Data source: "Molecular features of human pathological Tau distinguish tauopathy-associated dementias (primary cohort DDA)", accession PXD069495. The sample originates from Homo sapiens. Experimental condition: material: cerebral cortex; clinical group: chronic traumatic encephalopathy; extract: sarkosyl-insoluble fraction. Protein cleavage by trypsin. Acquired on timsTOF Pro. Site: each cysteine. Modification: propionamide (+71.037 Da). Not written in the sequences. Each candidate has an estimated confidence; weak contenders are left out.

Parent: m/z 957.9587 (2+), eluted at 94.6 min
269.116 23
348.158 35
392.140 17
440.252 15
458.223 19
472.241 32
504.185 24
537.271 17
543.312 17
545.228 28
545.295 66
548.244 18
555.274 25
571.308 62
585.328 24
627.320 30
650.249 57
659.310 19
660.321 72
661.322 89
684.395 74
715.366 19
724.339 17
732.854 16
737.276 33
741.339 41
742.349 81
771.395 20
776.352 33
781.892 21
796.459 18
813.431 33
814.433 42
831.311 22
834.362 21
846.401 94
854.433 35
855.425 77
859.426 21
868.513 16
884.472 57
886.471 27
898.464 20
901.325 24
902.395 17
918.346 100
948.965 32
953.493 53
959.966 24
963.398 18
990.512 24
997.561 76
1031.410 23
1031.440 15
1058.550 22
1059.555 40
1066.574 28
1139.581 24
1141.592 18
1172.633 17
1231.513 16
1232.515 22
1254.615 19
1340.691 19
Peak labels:
348.158	b(3)
548.244	b(5)
661.322	b(6)
771.395	y(6)
776.352	b(7)
948.965	p-H2O^2
1139.581	y(10)
1254.615	y(11)
Best candidate: M[Oxidation]SIAELDPSIAVGFFCK
Confidence: 90%
PTMs: oxidation on M1; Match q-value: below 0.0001; Taxon: Homo sapiens; Measured neutral mass: 1913.903 Da; Order taken from the database: M1-I3, A4-E5, P8-A11, V12-K17